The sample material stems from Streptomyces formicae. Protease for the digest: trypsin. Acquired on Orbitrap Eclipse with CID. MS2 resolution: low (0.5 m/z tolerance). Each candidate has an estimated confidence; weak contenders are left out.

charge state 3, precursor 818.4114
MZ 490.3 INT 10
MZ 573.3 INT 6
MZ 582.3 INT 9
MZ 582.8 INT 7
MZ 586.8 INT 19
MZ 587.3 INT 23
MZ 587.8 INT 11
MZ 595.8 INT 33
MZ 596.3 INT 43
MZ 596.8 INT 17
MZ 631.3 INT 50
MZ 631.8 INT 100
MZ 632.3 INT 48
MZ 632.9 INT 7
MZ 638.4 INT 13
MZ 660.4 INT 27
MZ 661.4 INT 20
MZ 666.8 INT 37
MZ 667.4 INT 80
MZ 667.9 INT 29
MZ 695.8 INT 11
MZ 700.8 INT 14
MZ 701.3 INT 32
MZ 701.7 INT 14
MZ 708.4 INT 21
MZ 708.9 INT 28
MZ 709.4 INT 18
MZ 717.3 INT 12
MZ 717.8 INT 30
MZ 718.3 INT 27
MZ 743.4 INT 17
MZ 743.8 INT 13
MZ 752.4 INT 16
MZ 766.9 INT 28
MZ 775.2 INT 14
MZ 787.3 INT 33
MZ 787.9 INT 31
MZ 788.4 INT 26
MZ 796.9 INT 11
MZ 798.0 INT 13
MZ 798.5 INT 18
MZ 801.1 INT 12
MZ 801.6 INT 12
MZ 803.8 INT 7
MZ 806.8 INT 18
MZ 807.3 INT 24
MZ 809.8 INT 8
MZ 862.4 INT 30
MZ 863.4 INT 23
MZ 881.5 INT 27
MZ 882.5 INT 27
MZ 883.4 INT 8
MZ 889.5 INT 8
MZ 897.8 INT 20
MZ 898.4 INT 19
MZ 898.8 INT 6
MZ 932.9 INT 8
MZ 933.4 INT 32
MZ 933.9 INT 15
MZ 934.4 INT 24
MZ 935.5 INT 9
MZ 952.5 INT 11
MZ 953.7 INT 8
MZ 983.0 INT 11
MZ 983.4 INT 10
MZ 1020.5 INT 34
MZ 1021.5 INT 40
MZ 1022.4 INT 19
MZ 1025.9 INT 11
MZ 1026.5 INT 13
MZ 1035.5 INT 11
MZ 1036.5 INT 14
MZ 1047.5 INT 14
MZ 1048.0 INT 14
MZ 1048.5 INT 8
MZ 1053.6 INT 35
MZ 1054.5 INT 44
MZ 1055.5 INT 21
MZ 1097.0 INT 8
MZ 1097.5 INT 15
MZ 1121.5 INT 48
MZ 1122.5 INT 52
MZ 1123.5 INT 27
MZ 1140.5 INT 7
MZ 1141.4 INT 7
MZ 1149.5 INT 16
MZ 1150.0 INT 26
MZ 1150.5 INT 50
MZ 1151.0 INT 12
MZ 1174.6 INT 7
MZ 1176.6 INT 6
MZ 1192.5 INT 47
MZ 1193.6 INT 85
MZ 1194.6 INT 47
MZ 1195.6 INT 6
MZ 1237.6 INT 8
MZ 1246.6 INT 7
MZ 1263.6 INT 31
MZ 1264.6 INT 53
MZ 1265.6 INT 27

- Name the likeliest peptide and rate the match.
  [TMTpro]-VAYAGDATHAATSASDAVEVSR, probability 99%

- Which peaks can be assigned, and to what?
  490.3  y(4)
595.8  b(9)^2
631.3  b(10)^2
638.4  b(3)
660.4  y(6)
666.8  b(11)^2
701.3  y(14)^2
717.3  b(12)^2
775.2  y(7)
787.3  y(16)^2 or b(14)-H2O^2
862.4  y(8)
881.5  b(6)
932.9  b(17)^2
933.4  y(9)
952.5  b(7)
953.7  b(7) 13C
1020.5  y(10)
1025.9  y(21)^2
1035.5  b(8)-H2O
1053.6  b(8)
1097.0  b(20)^2
1121.5  y(11)
1140.5  b(21)^2
1174.6  y(12)-H2O
1192.5  y(12)
1246.6  y(13)-NH3
1263.6  y(13)